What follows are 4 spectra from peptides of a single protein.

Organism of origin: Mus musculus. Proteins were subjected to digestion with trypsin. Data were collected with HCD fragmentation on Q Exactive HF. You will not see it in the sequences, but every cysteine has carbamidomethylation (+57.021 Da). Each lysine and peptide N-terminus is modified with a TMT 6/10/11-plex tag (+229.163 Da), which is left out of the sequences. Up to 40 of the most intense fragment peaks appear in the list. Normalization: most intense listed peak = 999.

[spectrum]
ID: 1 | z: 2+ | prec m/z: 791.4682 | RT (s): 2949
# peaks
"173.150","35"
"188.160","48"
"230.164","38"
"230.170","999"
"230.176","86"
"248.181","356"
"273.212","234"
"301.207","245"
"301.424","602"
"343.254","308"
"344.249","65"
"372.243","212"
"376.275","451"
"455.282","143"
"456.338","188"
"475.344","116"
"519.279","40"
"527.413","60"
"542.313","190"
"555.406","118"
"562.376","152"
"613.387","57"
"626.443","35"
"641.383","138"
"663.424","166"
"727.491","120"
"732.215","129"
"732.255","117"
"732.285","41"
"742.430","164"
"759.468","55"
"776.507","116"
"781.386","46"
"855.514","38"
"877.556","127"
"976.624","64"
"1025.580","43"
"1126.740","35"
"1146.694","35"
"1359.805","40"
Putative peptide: AAM[Oxidation]SVTLTSVK
Estimated probability: 0.99
Runners-up: none found
Labelled peaks: 230.17 (intact tag), 273.21 (a1), 301.21 (b1), 344.25 (a2), 372.24 (b2), 376.28 (y1), 455.28 (b3-CH4SO), 475.34 (y2), 519.28 (b3), 542.31 (b4-CH4SO), 562.38 (y3), 641.38 (b5-CH4SO), 663.42 (y4), 742.43 (b6-CH4SO), 759.47 (p-CH4SO(2+)), 776.51 (y5), 855.51 (b7-CH4SO), 877.56 (y6), 976.62 (y7), 1146.69 (y9-CH4SO)

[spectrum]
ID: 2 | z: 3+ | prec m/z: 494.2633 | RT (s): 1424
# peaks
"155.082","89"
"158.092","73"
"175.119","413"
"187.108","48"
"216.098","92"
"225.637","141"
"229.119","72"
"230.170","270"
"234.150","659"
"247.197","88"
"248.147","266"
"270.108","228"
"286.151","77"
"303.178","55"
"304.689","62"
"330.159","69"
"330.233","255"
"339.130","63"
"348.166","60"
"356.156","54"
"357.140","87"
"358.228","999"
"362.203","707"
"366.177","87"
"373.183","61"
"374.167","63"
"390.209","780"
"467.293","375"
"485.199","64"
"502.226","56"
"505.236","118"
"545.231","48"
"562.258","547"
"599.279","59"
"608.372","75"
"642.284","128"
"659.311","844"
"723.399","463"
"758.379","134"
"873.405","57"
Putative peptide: QHLDVPGDSQR
Estimated probability: 0.99
Runners-up: none found
Labelled peaks: 155.08 (int(PG)), 158.09 (y1-NH3), 175.12 (y1), 216.10 (int(SQ)), 229.12 (int(LD)), 230.17 (intact tag), 248.15 (b2(2+)), 270.11 (int(PGD)), 286.15 (y2-NH3), 303.18 (y2), 304.69 (b3(2+)), 330.16 (y6(2+)), 330.23 (a1), 357.14 (int(PGDS)), 358.23 (b1), 362.20 (b4(2+)), 366.18 (int(HLD)), 373.18 (y3-NH3), 390.21 (y3), 467.29 (a2), 485.20 (int(PGDSQ)), 505.24 (y4), 545.23 (y5-NH3), 562.26 (y5), 608.37 (b3), 642.28 (y6-NH3), 659.31 (y6), 723.40 (b4), 758.38 (y7), 873.41 (y8)

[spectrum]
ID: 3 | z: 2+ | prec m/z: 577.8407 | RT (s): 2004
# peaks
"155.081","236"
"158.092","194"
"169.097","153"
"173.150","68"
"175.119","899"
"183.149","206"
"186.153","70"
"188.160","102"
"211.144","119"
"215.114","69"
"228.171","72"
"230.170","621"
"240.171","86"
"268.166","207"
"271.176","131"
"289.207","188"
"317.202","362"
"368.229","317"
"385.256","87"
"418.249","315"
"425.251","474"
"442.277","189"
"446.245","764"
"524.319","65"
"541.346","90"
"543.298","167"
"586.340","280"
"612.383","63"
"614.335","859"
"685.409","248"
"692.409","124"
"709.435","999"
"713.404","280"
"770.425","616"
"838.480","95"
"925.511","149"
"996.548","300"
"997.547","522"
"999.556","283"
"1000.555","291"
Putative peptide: SEPAVGPLR
Estimated probability: 0.99
Runners-up: none found
Labelled peaks: 155.08 (int(GP)), 158.09 (y1-NH3), 169.10 (int(PA)), 175.12 (y1), 183.15 (int(PL-CO)), 211.14 (int(PL)), 230.17 (intact tag), 268.17 (int(PAV)), 271.18 (y5(2+)), 289.21 (a1), 317.20 (b1), 368.23 (y3-NH3), 385.26 (y3), 418.25 (a2), 425.25 (y4-NH3), 442.28 (y4), 446.25 (b2), 524.32 (y5-NH3), 541.35 (y5), 543.30 (b3), 586.34 (a4), 612.38 (y6), 614.34 (b4), 685.41 (a5), 692.41 (y7-NH3), 709.44 (y7), 713.40 (b5), 770.43 (b6), 838.48 (y8)

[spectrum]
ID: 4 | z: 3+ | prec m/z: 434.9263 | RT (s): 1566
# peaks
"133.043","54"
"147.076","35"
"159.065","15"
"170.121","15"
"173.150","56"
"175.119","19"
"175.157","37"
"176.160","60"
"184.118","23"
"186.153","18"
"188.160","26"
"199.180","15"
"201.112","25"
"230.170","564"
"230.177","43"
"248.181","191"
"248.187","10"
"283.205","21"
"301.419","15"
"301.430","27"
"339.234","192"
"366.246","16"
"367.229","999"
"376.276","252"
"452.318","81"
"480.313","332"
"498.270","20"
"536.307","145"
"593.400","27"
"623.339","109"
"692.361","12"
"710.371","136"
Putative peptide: HLISSCK
Estimated probability: 0.99
Runners-up: none found
Labelled peaks: 133.04 (Imm-C(cam)), 184.12 (b1(2+)), 230.17 (intact tag), 339.23 (a1), 367.23 (b1), 376.28 (y1), 452.32 (a2), 480.31 (b2), 536.31 (y2), 593.40 (b3), 623.34 (y3), 692.36 (y4-H2O), 710.37 (y4)

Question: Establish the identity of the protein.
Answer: Sorbin and SH3 domain-containing protein 2 (Sorbs2, Q3UTJ2).

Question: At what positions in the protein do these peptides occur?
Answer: AAMSVTLTSVK (13-23), SEPAVGPLR (339-347), QHLDVPGDSQR (420-430), HLISSCK (731-737).

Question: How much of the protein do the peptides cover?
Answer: Covered residues: 38/1180 (3%).